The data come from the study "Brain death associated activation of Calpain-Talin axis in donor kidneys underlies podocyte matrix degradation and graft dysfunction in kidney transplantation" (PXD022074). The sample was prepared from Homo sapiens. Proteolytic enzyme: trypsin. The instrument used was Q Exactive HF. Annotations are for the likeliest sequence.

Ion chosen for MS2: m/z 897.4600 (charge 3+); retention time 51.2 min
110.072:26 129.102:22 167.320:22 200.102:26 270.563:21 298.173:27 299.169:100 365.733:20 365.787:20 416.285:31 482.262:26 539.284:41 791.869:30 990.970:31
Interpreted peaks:
791.869	y14^2
990.970	y18^2
200.102	b2 +QA
299.169	b3 +V
129.102	y1-H2O
298.173	internal PIS
Rank 1: QAVLGAGLPISTPC(cam)TTINKVC(cam)ASGM(ox)K - tentative
Observed mass: 2689.358 Da